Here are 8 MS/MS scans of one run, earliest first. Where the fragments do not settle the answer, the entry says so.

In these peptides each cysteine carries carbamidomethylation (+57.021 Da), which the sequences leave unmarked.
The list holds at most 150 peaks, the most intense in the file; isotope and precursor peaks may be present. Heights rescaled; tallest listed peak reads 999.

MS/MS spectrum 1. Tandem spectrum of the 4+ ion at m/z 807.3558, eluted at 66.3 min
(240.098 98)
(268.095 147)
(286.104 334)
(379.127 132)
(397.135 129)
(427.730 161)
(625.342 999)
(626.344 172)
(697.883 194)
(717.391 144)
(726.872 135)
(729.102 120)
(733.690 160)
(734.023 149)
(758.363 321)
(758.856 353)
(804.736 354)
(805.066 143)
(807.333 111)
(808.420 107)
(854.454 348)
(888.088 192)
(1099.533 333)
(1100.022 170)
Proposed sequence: ES[+79.9663]SESSQTIDDNDSEKGGGQLKHENTVVR
ID confidence: 0.15
Also possible: ESS[+79.9663]ESSQTIDDNDSEKGGGQLKHENTVVR, 0.15; ESSESS[+79.9663]QTIDDNDSEKGGGQLKHENTVVR, 0.10; ESSES[+79.9663]SQTIDDNDSEKGGGQLKHENTVVR, 0.10; anything else, 0.50
These differ only in where the modification sits.
What each peak is under the best match: [(286.10, "b3-98"), (427.73, "y7^2"), (697.88, "y13^2"), (717.39, "y6"), (804.74, "y22^3"), (805.07, "y22^3 M+1"), (854.45, "y7"), (1099.53, "y20^2")]

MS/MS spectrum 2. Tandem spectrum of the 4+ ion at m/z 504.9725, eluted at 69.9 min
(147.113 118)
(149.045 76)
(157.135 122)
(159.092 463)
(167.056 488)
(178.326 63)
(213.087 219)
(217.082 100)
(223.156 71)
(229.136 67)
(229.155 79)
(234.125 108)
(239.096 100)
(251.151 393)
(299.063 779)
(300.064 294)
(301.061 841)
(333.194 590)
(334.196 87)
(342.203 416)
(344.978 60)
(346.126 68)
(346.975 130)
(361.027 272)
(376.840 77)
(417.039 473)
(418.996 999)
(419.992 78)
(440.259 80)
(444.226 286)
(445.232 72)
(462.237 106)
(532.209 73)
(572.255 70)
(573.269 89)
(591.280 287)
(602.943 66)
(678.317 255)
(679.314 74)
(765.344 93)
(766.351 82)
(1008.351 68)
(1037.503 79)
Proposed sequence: LHS[+79.9663]LDHKPDESSEEWK
ID confidence: 0.60
Also possible: LHSLDHKPDES[+79.9663]SEEWK, 0.30
These differ only in where the modification sits.
What each peak is under the best match: [(147.11, "y1"), (159.09, "immonium W"), (223.16, "a2"), (251.15, "b2"), (333.19, "y2"), (334.20, "y2 M+1"), (346.13, "internal SEE"), (444.23, "y3-18"), (445.23, "y3-18 M+1"), (462.24, "y3"), (532.21, "internal SEEW"), (573.27, "y4-18"), (591.28, "y4"), (678.32, "y5"), (765.34, "y6"), (766.35, "y6 M+1")]

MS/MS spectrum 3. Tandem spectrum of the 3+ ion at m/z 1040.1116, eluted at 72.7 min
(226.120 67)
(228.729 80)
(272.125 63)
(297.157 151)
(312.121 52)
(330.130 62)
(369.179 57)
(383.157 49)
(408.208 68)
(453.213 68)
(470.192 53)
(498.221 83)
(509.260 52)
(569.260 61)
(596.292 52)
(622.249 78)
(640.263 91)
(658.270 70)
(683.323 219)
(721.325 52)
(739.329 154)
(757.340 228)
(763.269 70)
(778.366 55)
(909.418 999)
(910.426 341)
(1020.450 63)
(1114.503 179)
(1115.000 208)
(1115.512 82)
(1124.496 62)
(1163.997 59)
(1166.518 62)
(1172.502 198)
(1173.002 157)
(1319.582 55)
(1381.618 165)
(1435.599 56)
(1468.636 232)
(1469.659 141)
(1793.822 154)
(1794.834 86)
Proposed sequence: EAEASTSVPQASS[+79.9663]PDISSQEQPESSTSSSK
ID confidence: 0.65
Also possible: EAEASTSVPQAS[+79.9663]SPDISSQEQPESSTSSSK, 0.20; anything else, 0.15
These differ only in where the modification sits.
What each peak is under the best match: [(226.12, "internal PQ"), (272.13, "internal AEA"), (297.16, "internal PQA"), (312.12, "b3-18"), (330.13, "b3"), (383.16, "b4-18"), (408.21, "y4"), (470.19, "b5-18"), (509.26, "y5"), (596.29, "y6"), (658.27, "b7-18"), (683.32, "y7"), (757.34, "b8-18"), (909.42, "y9"), (910.43, "y9 M+1"), (1020.45, "y10-17"), (1164.00, "y22-17^2"), (1166.52, "y11"), (1172.50, "y22^2"), (1173.00, "y22^2 M+1"), (1381.62, "y13"), (1468.64, "y14"), (1793.82, "y17"), (1794.83, "y17 M+1")]

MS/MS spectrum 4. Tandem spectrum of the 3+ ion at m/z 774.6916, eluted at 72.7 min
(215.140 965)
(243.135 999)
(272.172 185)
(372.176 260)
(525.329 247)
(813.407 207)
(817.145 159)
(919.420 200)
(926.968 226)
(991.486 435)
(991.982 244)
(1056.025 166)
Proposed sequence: IEELDENSDTDLQKS[+79.9663]PRPR
ID confidence: 0.75
Also possible: IEELDENS[+79.9663]DTDLQKSPRPR, 0.10; anything else, 0.15
These differ only in where the modification sits.
What each peak is under the best match: [(215.14, "a2"), (243.14, "b2"), (272.17, "y2"), (372.18, "b3"), (525.33, "y4"), (919.42, "y15^2"), (926.97, "y16-98^2"), (991.49, "y17-98^2"), (991.98, "y17-98^2 M+1"), (1056.03, "y18-98^2")]

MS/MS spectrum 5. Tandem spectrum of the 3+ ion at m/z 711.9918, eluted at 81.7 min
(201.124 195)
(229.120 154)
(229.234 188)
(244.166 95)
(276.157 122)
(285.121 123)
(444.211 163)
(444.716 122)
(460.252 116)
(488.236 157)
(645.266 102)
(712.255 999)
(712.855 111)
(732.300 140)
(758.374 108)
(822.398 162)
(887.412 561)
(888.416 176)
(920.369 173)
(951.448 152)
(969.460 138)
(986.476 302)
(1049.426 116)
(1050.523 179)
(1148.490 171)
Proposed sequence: VEKTDENAVVESTSSFS[+79.9663]PK
ID confidence: 0.85
Also possible: VEKTDENAVVESTSS[+79.9663]FSPK, 0.10
These differ only in where the modification sits.
Modified residues: phosphorylation on S17; Calculated mass: 2132.9515 Da; Matched intensity: 64%
What each peak is under the best match: [(201.12, "a2"), (229.12, "b2"), (244.17, "y2"), (444.21, "b8^2"), (444.72, "b8^2 M+1"), (460.25, "y4-98"), (645.27, "y5"), (732.30, "y6"), (822.40, "y8-98"), (887.41, "b8"), (888.42, "b8 M+1"), (920.37, "y8"), (951.45, "y9-98"), (969.46, "b9-17"), (986.48, "b9"), (1049.43, "y9"), (1050.52, "y10-98"), (1148.49, "y10")]

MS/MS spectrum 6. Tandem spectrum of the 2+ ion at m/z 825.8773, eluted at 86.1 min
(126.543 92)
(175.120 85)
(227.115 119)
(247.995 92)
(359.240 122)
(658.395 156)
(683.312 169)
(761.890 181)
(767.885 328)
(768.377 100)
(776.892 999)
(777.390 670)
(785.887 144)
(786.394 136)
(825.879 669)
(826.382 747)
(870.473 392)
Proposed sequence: SRPDASS[+79.9663]PDLADLAR
ID confidence: 0.85
Also possible: anything else, 0.15
Modified residues: phosphorylation on S7; Calculated mass: 1649.7410 Da; Matched intensity: 79%
What each peak is: [(175.12, "y1"), (227.12, "b2-17"), (359.24, "y3"), (658.40, "y6"), (683.31, "b7-98"), (776.89, "prec-98^2"), (777.39, "prec-98^2 M+1"), (825.88, "prec^2"), (826.38, "prec^2 M+1"), (870.47, "y8")]

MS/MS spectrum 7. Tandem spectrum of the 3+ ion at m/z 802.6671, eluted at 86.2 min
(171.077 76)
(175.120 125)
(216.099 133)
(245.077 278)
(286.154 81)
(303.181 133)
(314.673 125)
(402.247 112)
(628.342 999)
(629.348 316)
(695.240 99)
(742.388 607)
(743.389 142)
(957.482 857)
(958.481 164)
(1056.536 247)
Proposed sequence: S[+79.9663]TS[+79.9663]AASGAIEDEAVSQNPEVQR
ID confidence: 0.25
Also possible: ST[+79.9663]S[+79.9663]AASGAIEDEAVSQNPEVQR, 0.20; ST[+79.9663]SAAS[+79.9663]GAIEDEAVSQNPEVQR, 0.15; S[+79.9663]TSAAS[+79.9663]GAIEDEAVSQNPEVQR, 0.15; anything else, 0.25
These differ only in where the modification sits.
What each peak is under the best match: [(171.08, "b2-98"), (175.12, "y1"), (216.10, "internal SQ"), (245.08, "internal ED"), (286.15, "y2-17"), (303.18, "y2"), (314.67, "y5^2"), (402.25, "y3"), (628.34, "y5"), (629.35, "y5 M+1"), (695.24, "b8-98"), (742.39, "y6"), (743.39, "y6 M+1"), (957.48, "y8"), (958.48, "y8 M+1"), (1056.54, "y9")]

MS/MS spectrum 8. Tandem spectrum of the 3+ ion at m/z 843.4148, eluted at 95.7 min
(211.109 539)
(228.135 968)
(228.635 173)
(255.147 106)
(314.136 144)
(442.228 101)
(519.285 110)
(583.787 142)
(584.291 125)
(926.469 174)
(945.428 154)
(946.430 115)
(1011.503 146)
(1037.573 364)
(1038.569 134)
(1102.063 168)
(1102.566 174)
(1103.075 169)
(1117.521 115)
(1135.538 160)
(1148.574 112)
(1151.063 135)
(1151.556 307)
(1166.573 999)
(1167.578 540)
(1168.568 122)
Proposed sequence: VQPSEKKS[+79.9663]PTTVPTDLLDQEVH
ID confidence: 0.45
Also possible: VQPSEKKSPT[+79.9663]TVPTDLLDQEVH, 0.05; VQPS[+79.9663]EKKSPTTVPTDLLDQEVH, 0.05; anything else, 0.45
These differ only in where the modification sits.
What each peak is under the best match: [(211.11, "b2-17"), (228.14, "b2"), (255.15, "y2"), (314.14, "y5^2"), (442.23, "internal PSEK"), (583.79, "y10^2"), (584.29, "y10^2 M+1"), (1102.06, "y20-98^2"), (1102.57, "y20-98^2 M+1"), (1103.08, "y20-98^2 M+2"), (1148.57, "y10-18"), (1151.06, "y20^2"), (1151.56, "y20^2 M+1"), (1166.57, "y10"), (1167.58, "y10 M+1")]

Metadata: Sample species: Caenorhabditis elegans. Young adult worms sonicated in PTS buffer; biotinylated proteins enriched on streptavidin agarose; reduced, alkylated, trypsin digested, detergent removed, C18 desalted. Sample conditions: material: whole animals, neuronal proteins labelled by TurboID; genotype: pan-neuronal pkc-1(A160E) gain of function; pan-neuronal TurboID; time: young adult; extract: streptavidin-enriched proteins, phosphopeptides. Digestion: trypsin. Peptides were fragmented with HCD and the spectra were recorded on Q Exactive HF.